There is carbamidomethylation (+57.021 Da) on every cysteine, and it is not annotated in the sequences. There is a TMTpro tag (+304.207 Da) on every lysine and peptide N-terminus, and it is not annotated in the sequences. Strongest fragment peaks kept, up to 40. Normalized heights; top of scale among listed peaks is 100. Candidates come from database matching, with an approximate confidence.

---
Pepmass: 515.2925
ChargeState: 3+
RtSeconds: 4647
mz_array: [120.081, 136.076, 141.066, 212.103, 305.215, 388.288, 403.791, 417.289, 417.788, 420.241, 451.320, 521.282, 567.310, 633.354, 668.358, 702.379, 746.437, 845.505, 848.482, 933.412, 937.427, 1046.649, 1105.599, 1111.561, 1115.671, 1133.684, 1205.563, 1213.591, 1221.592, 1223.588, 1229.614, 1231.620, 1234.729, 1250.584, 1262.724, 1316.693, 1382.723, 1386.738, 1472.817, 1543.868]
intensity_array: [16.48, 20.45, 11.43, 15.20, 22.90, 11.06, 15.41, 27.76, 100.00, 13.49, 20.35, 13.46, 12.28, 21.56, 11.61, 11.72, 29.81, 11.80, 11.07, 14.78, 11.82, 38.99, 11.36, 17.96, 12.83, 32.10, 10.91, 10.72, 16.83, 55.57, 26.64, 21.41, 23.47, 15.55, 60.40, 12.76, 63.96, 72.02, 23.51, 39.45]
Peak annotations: 120.081 is immonium F, 136.076 is immonium Y, 305.215 is cleaved tag, 451.320 is y1, 848.482 is y4, 1543.868 is precursor
Possible sequences:
  VYEFLDK with a sodium ion in place of a proton (+21.982 Da); the site is not settled (prob. 20%)
  DFTPGRDK (prob. 5%)
Measured neutral mass: 1542.856 Da

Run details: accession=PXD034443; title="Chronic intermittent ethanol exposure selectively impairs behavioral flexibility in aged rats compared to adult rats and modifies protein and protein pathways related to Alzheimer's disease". Taxonomy: Rattus norvegicus. Sample details: material: hippocampus; time: aged (70 weeks old at start); tmt mix: ethanol gavage and water gavage rats; fraction: 7. Protease used: trypsin. MS used: Q Exactive HF.